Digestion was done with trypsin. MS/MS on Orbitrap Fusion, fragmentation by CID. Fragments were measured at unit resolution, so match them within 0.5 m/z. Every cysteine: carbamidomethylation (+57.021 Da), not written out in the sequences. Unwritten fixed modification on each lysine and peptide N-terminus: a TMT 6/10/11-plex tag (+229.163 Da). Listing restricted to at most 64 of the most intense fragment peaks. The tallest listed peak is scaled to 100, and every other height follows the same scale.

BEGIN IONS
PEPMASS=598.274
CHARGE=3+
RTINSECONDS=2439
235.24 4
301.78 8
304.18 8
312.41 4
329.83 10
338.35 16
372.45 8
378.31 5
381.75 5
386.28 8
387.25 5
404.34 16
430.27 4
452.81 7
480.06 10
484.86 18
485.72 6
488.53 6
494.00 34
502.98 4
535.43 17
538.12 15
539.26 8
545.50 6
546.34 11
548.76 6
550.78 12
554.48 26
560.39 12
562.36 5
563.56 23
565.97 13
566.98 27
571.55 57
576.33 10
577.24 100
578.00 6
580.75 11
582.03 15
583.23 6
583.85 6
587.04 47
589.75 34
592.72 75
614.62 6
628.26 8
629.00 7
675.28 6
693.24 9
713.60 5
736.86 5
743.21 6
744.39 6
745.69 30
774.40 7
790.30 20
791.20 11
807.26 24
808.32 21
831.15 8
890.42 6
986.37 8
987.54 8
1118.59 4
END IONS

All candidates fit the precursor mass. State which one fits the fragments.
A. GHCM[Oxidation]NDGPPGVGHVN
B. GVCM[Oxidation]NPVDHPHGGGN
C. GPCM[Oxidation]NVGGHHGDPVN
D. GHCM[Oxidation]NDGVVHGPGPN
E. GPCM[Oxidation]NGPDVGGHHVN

GVCM[Oxidation]NPVDHPHGGGN, option B.

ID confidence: confident
Marked peaks:
mz,ion
304.18,y(4)
329.83,y(10)+++ or y(7)-NH3++
338.35,y(7)++
386.28,b(2)
404.34,b(5)++
484.86,y(10)-H2O++
494.00,y(10)++
535.43,b(13)+++
538.12,y(6)
546.34,b(3)
550.78,y(11)++ or b(8)-H2O++
554.48,b(14)+++
628.26,b(9)++
693.24,b(4)
745.69,b(11)++
790.30,y(8)
791.20,y(8) isotope
807.26,b(5)
831.15,b(14)++
986.37,y(10)
1118.59,b(8)